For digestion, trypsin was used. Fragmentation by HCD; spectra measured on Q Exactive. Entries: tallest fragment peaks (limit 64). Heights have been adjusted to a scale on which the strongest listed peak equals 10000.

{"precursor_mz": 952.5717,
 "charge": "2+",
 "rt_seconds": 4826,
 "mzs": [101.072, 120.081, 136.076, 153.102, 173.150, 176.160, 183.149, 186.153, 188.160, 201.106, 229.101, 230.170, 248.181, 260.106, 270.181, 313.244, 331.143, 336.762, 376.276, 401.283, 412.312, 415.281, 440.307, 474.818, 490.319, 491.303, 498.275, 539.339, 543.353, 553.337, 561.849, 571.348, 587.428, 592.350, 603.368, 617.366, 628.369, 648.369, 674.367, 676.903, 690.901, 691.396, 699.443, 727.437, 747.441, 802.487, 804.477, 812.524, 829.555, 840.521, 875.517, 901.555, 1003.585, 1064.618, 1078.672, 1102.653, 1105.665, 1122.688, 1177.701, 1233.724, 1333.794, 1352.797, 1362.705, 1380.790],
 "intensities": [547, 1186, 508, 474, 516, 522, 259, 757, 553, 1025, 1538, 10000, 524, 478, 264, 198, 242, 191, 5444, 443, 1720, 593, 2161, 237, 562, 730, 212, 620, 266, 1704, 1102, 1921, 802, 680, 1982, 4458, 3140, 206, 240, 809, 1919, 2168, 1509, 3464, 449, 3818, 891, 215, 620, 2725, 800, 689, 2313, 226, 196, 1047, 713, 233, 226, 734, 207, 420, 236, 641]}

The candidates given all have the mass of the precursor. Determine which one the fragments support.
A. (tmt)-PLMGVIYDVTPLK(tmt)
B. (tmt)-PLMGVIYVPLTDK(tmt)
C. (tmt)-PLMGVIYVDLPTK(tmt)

B

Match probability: 99%
Ions assigned:
imm. Y: 136.076
intact tag: 230.170
int GVI: 270.181
y(1): 376.276
a(2): 412.312
b(2): 440.307
y(2): 491.303
a(3): 543.353
b(3)-H2O: 553.337
b(3): 571.348
y(3): 592.350
b(4): 628.369
a(5): 699.443
b(5): 727.437
y(5): 802.487
a(6): 812.524
b(6): 840.521
y(6): 901.555
b(7): 1003.585
y(7): 1064.618
b(8): 1102.653
y(8): 1177.701
y(10): 1333.794